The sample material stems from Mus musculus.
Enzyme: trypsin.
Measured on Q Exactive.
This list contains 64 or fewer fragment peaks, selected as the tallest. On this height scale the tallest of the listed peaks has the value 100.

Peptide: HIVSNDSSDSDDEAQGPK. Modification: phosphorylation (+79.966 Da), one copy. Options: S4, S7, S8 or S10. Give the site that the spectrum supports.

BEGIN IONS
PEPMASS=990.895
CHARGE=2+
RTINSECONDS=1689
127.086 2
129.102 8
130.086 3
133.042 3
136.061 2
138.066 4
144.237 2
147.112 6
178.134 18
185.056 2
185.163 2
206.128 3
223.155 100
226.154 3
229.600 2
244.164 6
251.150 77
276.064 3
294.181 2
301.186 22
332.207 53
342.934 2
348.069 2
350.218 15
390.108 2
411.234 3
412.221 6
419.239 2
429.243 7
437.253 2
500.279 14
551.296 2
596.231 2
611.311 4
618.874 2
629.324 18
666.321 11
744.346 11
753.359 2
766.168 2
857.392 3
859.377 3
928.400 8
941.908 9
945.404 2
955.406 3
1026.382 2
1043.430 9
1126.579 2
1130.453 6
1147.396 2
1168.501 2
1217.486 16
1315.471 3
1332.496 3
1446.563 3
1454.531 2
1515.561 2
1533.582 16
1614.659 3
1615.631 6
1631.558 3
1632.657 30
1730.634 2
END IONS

The modified residue is S10: HIVSNDSSDS[+79.9663]DDEAQGPK. Take b9 at 955.406 and y9 at 1026.382: this evidence fits S10 and not S8. Evidence: b7 at 753.359, b9 at 955.406 and y9 at 1026.382. Fits S10. Does not fit S7. Take b6 at 666.321, b9 at 955.406 and y12 at 1315.471: this evidence fits S10 and not S4.

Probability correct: 99%
Fragment assignments:
y1: 147.112
y2: 244.164
y3: 301.186
y4: 429.243
y5: 500.279
y6: 629.324
y7: 744.346
y8: 859.377
y9: 1026.382
y12: 1315.471
y15: 1631.558
y16: 1730.634
b2: 251.150
b3: 350.218
b4: 437.253
b5: 551.296
b6: 666.321
b7: 753.359
b9: 955.406
y1-H2O: 129.102
y1-NH3: 130.086
y2-H2O: 226.154
y4-H2O: 411.234
y4-NH3: 412.221
y6-H2O: 611.311
y9-H3PO4: 928.400
y10-H3PO4: 1043.430
y11-H3PO4: 1130.453
y12-H3PO4: 1217.486
y13-H3PO4: 1332.496
y14-H3PO4: 1446.563
y15-H3PO4: 1533.582
y16-H3PO4: 1632.657
b3-H2O: 332.207
b4-H2O: 419.239
a2: 223.155
precursor-H3PO4^2: 941.908